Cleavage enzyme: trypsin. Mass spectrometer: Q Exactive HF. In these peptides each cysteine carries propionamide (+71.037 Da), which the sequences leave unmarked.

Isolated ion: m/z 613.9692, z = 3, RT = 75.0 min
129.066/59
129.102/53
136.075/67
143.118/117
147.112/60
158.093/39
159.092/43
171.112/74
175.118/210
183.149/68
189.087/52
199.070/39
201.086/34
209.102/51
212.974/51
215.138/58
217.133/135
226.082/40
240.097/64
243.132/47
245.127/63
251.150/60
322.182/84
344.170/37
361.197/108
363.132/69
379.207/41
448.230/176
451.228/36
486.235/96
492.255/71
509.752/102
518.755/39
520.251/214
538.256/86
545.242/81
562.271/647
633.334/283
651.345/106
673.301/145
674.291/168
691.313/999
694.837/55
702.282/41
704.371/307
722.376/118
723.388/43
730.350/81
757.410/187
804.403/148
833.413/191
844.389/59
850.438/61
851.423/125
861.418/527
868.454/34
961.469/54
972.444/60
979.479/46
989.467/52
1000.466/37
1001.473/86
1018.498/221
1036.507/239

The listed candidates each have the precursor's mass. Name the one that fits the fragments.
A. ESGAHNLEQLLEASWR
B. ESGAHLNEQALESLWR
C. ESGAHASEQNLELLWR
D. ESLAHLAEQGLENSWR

ESLAHLAEQGLENSWR (D).

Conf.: high
Matched peaks:
143.118 → int GL-CO
158.093 → y1-NH3
159.092 → immonium W
171.112 → int GL
175.118 → y1
189.087 → a2
199.070 → b2-H2O
201.086 → int AE
209.102 → int AH
215.138 → int LE-CO
243.132 → int LE
251.150 → int HL
344.170 → y2-NH3
361.197 → y2
448.230 → y3
451.228 → int HLAE
486.235 → y8-H2O++
509.752 → b10-H2O++
518.755 → b10++
520.251 → b5-H2O
538.256 → b5
545.242 → y4-NH3
562.271 → y4
633.334 → b6-H2O
651.345 → b6
673.301 → y5-H2O
674.291 → y5-NH3
691.313 → y5
704.371 → b7-H2O
722.376 → b7
804.403 → y6
844.389 → y7-NH3
851.423 → b8
861.418 → y7
961.469 → b9-H2O
972.444 → y8-NH3
979.479 → b9
1018.498 → b10-H2O
1036.507 → b10